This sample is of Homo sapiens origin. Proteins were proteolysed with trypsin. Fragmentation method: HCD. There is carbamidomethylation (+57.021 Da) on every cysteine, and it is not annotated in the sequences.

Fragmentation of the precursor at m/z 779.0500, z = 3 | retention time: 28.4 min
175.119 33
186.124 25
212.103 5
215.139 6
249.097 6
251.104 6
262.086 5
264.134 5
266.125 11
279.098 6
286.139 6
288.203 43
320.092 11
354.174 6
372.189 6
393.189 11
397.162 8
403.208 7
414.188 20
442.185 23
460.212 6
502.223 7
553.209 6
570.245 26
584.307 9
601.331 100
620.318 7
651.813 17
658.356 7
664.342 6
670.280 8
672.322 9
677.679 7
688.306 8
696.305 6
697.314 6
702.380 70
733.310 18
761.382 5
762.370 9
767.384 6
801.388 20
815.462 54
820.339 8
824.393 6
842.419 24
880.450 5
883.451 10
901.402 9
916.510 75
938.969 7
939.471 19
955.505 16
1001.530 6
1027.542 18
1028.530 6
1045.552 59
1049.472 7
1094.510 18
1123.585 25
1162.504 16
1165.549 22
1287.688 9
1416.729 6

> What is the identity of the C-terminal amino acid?
R (arginine).

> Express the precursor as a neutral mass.
2334.128 Da; that is (m/z − 1.00728) times 3.

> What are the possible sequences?
[Carbamyl]-NFHQYSVEGGKETLTPSELR
Certainty: confident, 99%

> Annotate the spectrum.
175.119 (y1), 186.124 (int GK), 215.139 (int TL), 251.104 (int YS), 266.125 (int HQ), 286.139 (int VEG), 288.203 (y2), 372.189 (int EGGK), 414.188 (a3), 442.185 (b3), 460.212 (b7^2), 553.209 (b4-NH3), 570.245 (b4), 584.307 (y5-NH3), 601.331 (y5), 677.679 (y18^3), 702.380 (y6), 733.310 (b5), 815.462 (y7), 820.339 (b6), 883.451 (y16^2), 901.402 (b7-H2O), 916.510 (y8), 938.969 (y17-NH3^2), 1027.542 (y9-H2O), 1028.530 (y9-NH3), 1045.552 (y9), 1162.504 (b10), 1287.688 (y12), 1416.729 (y13)